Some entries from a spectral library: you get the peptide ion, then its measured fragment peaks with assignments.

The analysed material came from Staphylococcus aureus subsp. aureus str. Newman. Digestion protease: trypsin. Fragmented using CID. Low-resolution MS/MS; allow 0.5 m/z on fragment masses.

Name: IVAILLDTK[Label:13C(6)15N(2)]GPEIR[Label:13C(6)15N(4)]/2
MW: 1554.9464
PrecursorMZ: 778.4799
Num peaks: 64
284.1 176 b(3)
298.2 235 y(2)
369.3 104 a(4)
397.3 245 b(4)
411.3 127
482.3 99
510.4 199 b(5)
524.3 318 y(4)
568.6 120
580.5 229 y(10)²⁺
581.4 999 y(5)
582.5 92 y(5) M+1
623.6 161 b(6)
625.5 90
636.9 360 y(11)²⁺
658.6 172
659.4 208
665.5 74
671.9 91
672.6 450 y(12)²⁺
716.6 89
717.5 251 y(6)
722.0 177 y(13)²⁺
738.5 179 b(7)
742.9 79
744.5 99
756.1 110
757.3 125
758.4 77
759.8 115
760.5 162
768.7 99
769.5 241 prec-H2O²⁺
800.6 73 y(7)-H2O
815.4 104
818.6 570 y(7)
821.6 78 b(8)-H2O
839.6 150 b(8)
863.8 83
873.5 270
874.5 83
891.5 94
898.2 75
914.6 69
915.7 87
922.3 128
932.6 173
933.6 703 y(8)
934.5 98 y(8) M+1
975.7 159 b(9)
986.6 382
987.7 97
1014.8 90 b(10)-H2O
1028.8 121
1032.8 137 b(10)
1045.8 151
1046.7 749 y(9)
1047.7 92 y(9) M+1
1060.5 79
1099.7 90
1159.8 475 y(10)
1160.9 90 y(10) M+1
1258.9 191 b(12)
1343.9 132 y(12)
Reliability: very high